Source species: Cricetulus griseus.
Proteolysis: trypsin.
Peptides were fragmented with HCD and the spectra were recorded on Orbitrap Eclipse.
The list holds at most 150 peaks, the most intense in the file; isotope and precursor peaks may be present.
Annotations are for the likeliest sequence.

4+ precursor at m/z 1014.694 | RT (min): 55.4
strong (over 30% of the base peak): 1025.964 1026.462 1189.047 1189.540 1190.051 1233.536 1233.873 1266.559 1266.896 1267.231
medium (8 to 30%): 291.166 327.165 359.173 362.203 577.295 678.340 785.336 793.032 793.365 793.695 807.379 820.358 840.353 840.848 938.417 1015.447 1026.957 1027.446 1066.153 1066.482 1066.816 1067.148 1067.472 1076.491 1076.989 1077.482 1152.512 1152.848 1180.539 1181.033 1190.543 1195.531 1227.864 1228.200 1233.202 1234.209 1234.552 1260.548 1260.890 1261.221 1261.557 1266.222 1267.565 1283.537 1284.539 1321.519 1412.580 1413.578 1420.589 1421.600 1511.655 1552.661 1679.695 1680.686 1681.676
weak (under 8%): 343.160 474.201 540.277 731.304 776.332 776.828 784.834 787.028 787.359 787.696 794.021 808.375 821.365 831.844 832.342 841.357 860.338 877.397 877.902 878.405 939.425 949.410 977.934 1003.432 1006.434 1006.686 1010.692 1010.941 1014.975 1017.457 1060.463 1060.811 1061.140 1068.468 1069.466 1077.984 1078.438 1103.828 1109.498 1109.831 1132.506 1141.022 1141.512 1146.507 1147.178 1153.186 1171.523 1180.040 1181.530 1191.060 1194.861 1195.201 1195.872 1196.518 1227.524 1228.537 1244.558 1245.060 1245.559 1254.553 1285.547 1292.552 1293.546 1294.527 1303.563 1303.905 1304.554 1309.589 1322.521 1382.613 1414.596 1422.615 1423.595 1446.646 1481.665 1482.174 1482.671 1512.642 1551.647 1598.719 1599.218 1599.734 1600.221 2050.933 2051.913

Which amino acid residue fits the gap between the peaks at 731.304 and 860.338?
The match is glutamate (E): gap 129.034, residue mass 129.043.

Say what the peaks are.
291.166: y3
362.203: y4
577.295: y6
678.340: y7
807.379: y8
938.417: y9
1196.518: y11
1283.537: y12
1412.580: y13
1511.655: y14
877.397: y16²⁺
2050.933: y19
1025.964: y19²⁺
1076.491: y20²⁺
1189.047: y22²⁺
793.032: y22³⁺
1481.665: y27²⁺
1598.719: y29²⁺
1066.153: y29³⁺
1194.861: y32³⁺
1233.202: y33³⁺
1266.222: y34³⁺
359.173: b3
474.201: b4
731.304: b6
860.338: b7
1294.527: b11
1423.595: b12
1551.647: b13
776.332: b13²⁺
1679.695: b14
840.353: b14²⁺
1003.432: b17²⁺
1017.457: y19-NH3²⁺
1180.040: y22-H2O²⁺
1180.539: y22-NH3²⁺
1244.558: y23-NH3²⁺
831.844: b14-NH3²⁺
327.165: internal PQT
343.160: internal QVD
540.277: internal PAENK
776.828: b13²⁺+i
793.365: y22³⁺+i
793.695: y22³⁺+2i
832.342: b14-NH3²⁺+i
840.848: b14²⁺+i
841.357: b14²⁺+2i
877.902: y16²⁺+i
878.405: y16²⁺+2i
939.425: y9+i
1026.462: y19²⁺+i
1026.957: y19²⁺+2i
1066.482: y29³⁺+i
1066.816: y29³⁺+2i
1067.148: y29³⁺+3i
1076.989: y20²⁺+i
1077.482: y20²⁺+2i
1077.984: y20²⁺+3i
1181.033: y22-NH3²⁺+i
1181.530: y22-NH3²⁺+2i
1189.540: y22²⁺+i
1190.051: y22²⁺+2i
1190.543: y22²⁺+3i
1195.201: y32³⁺+i
1195.531: y32³⁺+2i
1195.872: y32³⁺+3i
1233.536: y33³⁺+i
1233.873: y33³⁺+2i
1234.209: y33³⁺+3i
1245.060: y23-NH3²⁺+i
1245.559: y23-NH3²⁺+2i
1266.559: y34³⁺+i
1266.896: y34³⁺+2i
1267.231: y34³⁺+3i
1284.539: y12+i
1285.547: y12+2i
1413.578: y13+i
1482.174: y27²⁺+i
1482.671: y27²⁺+2i
1552.661: b13+i
1599.218: y29²⁺+i
1599.734: y29²⁺+2i
1680.686: b14+i
1681.676: b14+2i

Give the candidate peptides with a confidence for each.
{"MQVDQEEPHAEEQQPQTPAENKVESEEMETSQAGSK": 0.99}

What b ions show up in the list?
b3, b4, b6, b7, b11, b12, b13, b14 and b17.

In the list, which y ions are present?
y3, y4, y6, y7, y8, y9, y11, y12, y13, y14, y16, y19, y20, y22, y27, y29, y32, y33 and y34.

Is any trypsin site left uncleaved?
1, located after K22.

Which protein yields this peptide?
Heat shock 70 kDa protein 4 (Hspa4, A0A9J7JVZ4), residues 522 to 557 (shared; other genes: 3).